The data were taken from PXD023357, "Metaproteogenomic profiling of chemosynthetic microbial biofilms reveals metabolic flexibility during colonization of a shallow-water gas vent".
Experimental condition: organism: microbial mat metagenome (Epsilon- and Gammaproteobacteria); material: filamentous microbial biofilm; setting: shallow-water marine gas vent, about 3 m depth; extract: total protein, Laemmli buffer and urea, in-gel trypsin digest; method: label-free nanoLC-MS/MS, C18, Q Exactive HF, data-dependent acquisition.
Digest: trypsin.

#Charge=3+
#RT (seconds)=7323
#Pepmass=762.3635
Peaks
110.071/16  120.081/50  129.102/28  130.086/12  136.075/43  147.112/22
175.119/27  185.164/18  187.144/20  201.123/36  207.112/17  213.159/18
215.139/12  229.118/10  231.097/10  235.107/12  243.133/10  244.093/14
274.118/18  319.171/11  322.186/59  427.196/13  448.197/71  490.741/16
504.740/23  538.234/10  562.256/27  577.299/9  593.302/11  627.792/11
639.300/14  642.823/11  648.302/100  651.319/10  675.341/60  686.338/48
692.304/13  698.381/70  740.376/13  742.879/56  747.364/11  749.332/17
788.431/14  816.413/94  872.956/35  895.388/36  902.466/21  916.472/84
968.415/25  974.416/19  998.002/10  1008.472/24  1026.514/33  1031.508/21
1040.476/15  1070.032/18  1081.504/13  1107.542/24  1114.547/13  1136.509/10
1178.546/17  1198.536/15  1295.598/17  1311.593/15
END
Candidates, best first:
#1 DREHIEDIVM[Oxidation]ENILNESGR (very strong, 99%)
Modified residues: oxidation on M10
Calculated monoisotopic mass: 2284.0754 Da
Mass error: -2.9 ppm
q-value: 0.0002
Measured neutral mass: 2284.069 Da
Ion assignments: 448.197 b7^2+, 675.341 y6, 895.388 b7, 562.256 y5, 175.119 y1, 1008.472 b8, 1107.542 b9, 504.740 b8^2+, 1031.508 y9, 902.466 y8, 1178.546 y10, 749.332 b12^2+, 110.071 immonium H, 788.431 y7, 1114.547 y10-CH4SO, 627.792 b10^2+, 319.171 y3, 538.234 b4, 651.319 b5